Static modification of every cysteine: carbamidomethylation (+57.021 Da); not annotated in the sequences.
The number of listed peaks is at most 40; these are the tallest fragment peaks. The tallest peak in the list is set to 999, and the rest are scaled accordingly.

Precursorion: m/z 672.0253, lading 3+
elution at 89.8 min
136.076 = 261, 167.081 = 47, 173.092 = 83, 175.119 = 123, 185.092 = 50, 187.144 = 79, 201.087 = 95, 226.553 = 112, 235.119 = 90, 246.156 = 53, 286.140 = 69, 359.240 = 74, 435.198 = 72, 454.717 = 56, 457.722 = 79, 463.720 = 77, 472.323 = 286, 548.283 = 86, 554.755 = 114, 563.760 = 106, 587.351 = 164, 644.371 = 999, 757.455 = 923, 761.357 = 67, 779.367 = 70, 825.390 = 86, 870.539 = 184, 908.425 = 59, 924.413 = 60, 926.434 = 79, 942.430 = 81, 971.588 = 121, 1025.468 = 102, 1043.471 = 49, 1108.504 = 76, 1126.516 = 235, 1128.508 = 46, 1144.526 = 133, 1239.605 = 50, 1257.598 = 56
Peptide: AEPHIGSSYTTIIGDILAR [99%]
Elemental formula: C89H144N24O29
Calculated monoisotopic mass: 2013.0531 Da
Mass error: +0.5 ppm
Explained intensity: 83%
Bonds covered: 14 of 18
From protein: Methionine--tRNA ligase (metG, H9UC66)
Protein's organism: Fervidobacterium pennivorans
Stretches of unproven order: A1-E2, P3-H4, G6-S8
Fragment ions: 136.076 [Y immonium]; 173.092 [a2]; 175.119 [y1]; 201.087 [b2]; 235.119 [int. PH]; 246.156 [y2]; 286.140 [int. IGD]; 359.240 [y3]; 435.198 [b4]; 472.323 [y4]; 548.283 [b5]; 563.760 [b11-H2O++]; 587.351 [y5]; 644.371 [y6]; 757.455 [y7]; 761.357 [b8-H2O]; 779.367 [b8]; 870.539 [y8]; 924.413 [b9-H2O]; 942.430 [b9]; 971.588 [y9]; 1025.468 [b10-H2O]; 1043.471 [b10]; 1126.516 [b11-H2O]; 1144.526 [b11]; 1239.605 [b12-H2O]; 1257.598 [b12]

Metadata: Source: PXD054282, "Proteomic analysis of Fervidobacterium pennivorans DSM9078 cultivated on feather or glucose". Source species: Fervidobacterium pennivorans DSM 9078. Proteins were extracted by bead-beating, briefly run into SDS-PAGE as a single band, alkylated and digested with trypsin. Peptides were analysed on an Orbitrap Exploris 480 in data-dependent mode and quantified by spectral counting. Experimental condition: strain: DSM 9078; genome: CP003260. Protease: trypsin. MS/MS acquired on Orbitrap Exploris 480.